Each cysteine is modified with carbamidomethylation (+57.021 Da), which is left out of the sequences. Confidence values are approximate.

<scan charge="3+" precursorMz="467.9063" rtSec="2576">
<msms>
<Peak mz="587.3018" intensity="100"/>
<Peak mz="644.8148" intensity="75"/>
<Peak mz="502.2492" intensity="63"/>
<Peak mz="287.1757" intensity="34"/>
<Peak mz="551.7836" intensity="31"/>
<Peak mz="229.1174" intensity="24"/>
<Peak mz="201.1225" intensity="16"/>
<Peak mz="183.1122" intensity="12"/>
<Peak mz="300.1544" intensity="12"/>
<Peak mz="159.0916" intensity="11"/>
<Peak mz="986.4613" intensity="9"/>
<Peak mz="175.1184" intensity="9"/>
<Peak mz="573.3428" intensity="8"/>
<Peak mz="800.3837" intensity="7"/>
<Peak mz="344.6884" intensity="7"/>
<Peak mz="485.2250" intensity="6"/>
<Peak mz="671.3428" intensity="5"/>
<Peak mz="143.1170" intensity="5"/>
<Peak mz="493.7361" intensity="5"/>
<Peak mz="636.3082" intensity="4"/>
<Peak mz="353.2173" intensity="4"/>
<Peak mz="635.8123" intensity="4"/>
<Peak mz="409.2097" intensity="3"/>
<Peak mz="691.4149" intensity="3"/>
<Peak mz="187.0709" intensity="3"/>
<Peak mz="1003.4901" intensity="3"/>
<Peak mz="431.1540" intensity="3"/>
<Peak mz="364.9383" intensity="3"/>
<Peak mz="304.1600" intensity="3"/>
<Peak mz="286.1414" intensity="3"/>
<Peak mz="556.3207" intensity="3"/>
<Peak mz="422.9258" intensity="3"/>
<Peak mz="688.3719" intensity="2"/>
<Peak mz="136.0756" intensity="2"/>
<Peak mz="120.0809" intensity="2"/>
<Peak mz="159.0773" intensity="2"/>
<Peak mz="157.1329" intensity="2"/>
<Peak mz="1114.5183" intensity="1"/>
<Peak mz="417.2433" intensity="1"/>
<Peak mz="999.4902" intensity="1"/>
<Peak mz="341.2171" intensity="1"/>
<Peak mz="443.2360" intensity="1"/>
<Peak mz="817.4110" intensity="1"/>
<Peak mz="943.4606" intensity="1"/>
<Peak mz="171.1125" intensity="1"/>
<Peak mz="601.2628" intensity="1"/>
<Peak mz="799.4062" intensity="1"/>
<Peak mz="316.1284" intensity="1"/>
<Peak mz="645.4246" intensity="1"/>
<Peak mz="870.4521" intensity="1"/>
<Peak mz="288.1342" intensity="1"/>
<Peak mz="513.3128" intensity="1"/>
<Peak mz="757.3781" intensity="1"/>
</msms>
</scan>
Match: LDAVWEDIRER - very high, 99%
PTMs: none
Elemental formula: C61H96N18O20
Theoretical neutral mass: 1400.7048 Da
Precursor error: -5.5 ppm
Intensity explained: 90%
Backbone bonds with an ion: 9 of 10
Observed mass: 1400.697 Da
Identified fragments:
143.1170: internal AV-CO
159.0773: internal DA-CO
159.0916: immonium W
171.1125: internal AV
175.1184: y1
187.0709: internal DA
201.1225: a2
229.1174: b2
287.1757: y4²⁺
288.1342: internal WE-CO
300.1544: b3
304.1600: y2
316.1284: internal WE
344.6884: y5²⁺
409.2097: y6²⁺
431.1540: internal WED
443.2360: y3-NH3
493.7361: y7-NH3²⁺
502.2492: y7²⁺
551.7836: y8²⁺
556.3207: y4-NH3
573.3428: y4
587.3018: y9²⁺
635.8123: y10-H2O²⁺
636.3082: y10-H2O²⁺ M+1
644.8148: y10²⁺
671.3428: y5-NH3
688.3719: y5
799.4062: y6-H2O
800.3837: y6-NH3
817.4110: y6
986.4613: y7-NH3
1003.4901: y7

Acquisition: This one is from Homo sapiens. The peptide ions were fragmented by HCD.